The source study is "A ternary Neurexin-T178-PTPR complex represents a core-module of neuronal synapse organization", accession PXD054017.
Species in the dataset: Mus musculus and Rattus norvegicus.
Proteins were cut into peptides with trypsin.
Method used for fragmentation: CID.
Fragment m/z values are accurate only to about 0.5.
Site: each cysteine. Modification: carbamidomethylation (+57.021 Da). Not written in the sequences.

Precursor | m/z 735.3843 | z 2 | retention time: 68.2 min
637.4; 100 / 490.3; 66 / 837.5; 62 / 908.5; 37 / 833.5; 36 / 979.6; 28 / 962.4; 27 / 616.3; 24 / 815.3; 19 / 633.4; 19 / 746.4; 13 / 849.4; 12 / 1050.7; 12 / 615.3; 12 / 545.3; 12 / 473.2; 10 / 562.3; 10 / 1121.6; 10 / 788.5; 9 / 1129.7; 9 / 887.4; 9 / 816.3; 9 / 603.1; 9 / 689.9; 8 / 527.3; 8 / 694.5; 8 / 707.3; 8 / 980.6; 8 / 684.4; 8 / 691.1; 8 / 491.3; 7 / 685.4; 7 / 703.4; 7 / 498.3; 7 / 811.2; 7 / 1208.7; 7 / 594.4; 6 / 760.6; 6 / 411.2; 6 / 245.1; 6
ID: NFSAAAAISFPFAR, probability 99%
PTMs: none
Calculated monoisotopic mass: 1468.7463 Da
Error: +5.3 ppm
Explained intensity: 74%
Bond coverage: 9 of 13
Protein: Microtubule-associated serine/threonine-protein kinase 3 (Mast3, Q3U214)
Location: 86-99
Measured neutral mass: 1468.754 Da
Peak annotations:
637.4; 100 <y5> / 490.3; 66 <y4> / 837.5; 62 <y7> / 908.5; 37 <y8> / 833.5; 36 <b9> / 979.6; 28 <y9> / 962.4; 27 <b10-18> / 616.3; 24 <b7-17> / 815.3; 19 <?> / 633.4; 19 <b7> / 746.4; 13 <b8> / 849.4; 12 <?> / 1050.7; 12 <y10> / 615.3; 12 <b7-18> / 545.3; 12 <b6-17> / 473.2; 10 <b5-18 or y4-17> / 562.3; 10 <b6> / 1121.6; 10 <y11> / 788.5; 9 <?> / 1129.7; 9 <?> / 887.4; 9 <?> / 816.3; 9 <?> / 603.1; 9 <?> / 689.9; 8 <?> / 527.3; 8 <?> / 694.5; 8 <?> / 707.3; 8 <y6-17> / 980.6; 8 <?> / 684.4; 8 <?> / 691.1; 8 <?> / 491.3; 7 <?> / 685.4; 7 <?> / 703.4; 7 <?> / 498.3; 7 <?> / 811.2; 7 <?> / 1208.7; 7 <y12> / 594.4; 6 <?> / 760.6; 6 <?> / 411.2; 6 <?> / 245.1; 6 <b2-17>